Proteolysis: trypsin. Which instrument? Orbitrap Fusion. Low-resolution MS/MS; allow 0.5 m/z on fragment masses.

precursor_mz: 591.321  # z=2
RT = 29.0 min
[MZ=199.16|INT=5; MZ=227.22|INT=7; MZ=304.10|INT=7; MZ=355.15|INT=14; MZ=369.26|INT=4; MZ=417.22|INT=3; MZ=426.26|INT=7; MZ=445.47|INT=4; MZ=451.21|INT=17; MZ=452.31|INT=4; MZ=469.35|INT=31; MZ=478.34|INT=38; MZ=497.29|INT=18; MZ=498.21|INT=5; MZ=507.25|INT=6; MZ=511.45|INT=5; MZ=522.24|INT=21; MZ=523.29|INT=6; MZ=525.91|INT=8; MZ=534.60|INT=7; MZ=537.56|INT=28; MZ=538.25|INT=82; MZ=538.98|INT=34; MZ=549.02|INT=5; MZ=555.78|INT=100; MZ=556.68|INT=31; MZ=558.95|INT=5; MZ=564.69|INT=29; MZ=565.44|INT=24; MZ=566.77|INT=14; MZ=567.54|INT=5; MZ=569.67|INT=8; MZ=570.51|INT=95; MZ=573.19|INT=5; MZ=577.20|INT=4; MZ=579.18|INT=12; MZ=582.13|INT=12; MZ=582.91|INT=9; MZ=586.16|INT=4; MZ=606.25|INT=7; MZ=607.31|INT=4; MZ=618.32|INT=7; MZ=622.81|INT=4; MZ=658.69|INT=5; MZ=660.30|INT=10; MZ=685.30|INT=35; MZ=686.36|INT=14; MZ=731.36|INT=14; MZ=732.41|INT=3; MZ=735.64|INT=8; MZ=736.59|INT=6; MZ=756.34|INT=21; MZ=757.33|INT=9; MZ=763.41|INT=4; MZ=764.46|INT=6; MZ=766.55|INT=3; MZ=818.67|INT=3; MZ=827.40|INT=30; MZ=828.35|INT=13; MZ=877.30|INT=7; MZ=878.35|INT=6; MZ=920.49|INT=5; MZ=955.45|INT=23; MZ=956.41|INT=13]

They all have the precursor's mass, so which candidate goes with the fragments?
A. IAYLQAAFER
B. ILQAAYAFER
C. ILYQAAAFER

B, sequence ILQAAYAFER. How many b and y ions match? 7 for A, 16 for B and 10 for C.

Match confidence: 0.99
Assigned peaks:
| m/z | ion |
|---|---|
| 199.16 | a2+ |
| 227.22 | b2+ |
| 304.10 | y2+ |
| 355.15 | b3+ |
| 426.26 | b4+ |
| 451.21 | y3+ |
| 452.31 | y3+ M+1 |
| 478.34 | y8++ |
| 497.29 | b5+ |
| 498.21 | b5+ M+1 |
| 522.24 | y4+ |
| 523.29 | y4+ M+1 |
| 525.91 | y9-H2O++ |
| 582.13 | prec-H2O++ |
| 660.30 | b6+ |
| 685.30 | y5+ |
| 686.36 | y5+ M+1 |
| 731.36 | b7+ |
| 732.41 | b7+ M+1 |
| 756.34 | y6+ |
| 757.33 | y6+ M+1 |
| 827.40 | y7+ |
| 828.35 | y7+ M+1 |
| 955.45 | y8+ |
| 956.41 | y8+ M+1 |